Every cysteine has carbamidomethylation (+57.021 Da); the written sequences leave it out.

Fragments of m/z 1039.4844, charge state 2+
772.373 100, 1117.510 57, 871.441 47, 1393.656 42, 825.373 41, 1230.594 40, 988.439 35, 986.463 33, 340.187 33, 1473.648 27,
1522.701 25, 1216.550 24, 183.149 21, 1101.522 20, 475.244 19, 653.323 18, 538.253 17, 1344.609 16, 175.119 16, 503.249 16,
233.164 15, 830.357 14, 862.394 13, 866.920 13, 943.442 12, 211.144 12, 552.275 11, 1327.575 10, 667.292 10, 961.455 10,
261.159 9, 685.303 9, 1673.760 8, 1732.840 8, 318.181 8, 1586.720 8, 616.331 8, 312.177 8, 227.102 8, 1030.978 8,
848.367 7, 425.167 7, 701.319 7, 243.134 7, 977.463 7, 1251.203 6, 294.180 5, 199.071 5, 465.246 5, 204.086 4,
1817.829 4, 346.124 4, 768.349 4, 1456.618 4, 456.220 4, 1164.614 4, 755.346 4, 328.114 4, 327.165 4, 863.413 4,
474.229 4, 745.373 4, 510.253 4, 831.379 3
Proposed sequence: LFGSSLEQDLYGDTSGNFK
Probability correct: 99%
Mods: none; Formula: C92H136N22O33; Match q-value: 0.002; Source protein: Annexin (NEZAVI_LOCUS12206, A0A9P0HKC3); Taxon: Nezara viridula
What each peak is: y_2+ = 294.180 | y_4+ = 465.246 | y_5+ = 552.275 | y_6+ = 653.323 | y_7+ = 768.349 | y_8+ = 825.373 | y_9+ = 988.439 | y_10+ = 1101.522 | y_11+ = 1216.550 | y_12+ = 1344.609 | y_13+ = 1473.648 | y_14+ = 1586.720 | y_15+ = 1673.760 | y_17+ = 1817.829 | b_2+ = 261.159 | b_3+ = 318.181 | b_9+ = 977.463 | y_12-NH3+ = 1327.575 | y_13-NH3+ = 1456.618 | b_5-H2O+ = 474.229 | a_2+ = 233.164 | prec-NH3++ = 1030.978
Likely interfering peptide: ESEPIEYLMDVPAEYHR (2+), giving y_1+ = 175.119 | y_2+ = 312.177 | b_3+ = 346.124 | y_3+ = 475.244 | b_6+ = 685.303 | y_6+ = 772.373 | b_7+ = 848.367 | y_7+ = 871.441 | b_8+ = 961.455 | y_8+ = 986.463 | y_9+ = 1117.510 | y_10+ = 1230.594 | y_11+ = 1393.656 | y_12+ = 1522.701 | y_14+ = 1732.840

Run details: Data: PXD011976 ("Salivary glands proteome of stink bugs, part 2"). Sample organism: Nezara viridula. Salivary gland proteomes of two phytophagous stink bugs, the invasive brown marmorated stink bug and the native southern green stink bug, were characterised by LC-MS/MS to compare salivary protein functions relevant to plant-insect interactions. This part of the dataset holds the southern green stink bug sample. Conditions of this sample: material: salivary glands; sex and stage: mature female; extract: soluble protein extract, trypsin digest. Digested with trypsin. Mass spectrometer: Q Exactive Plus.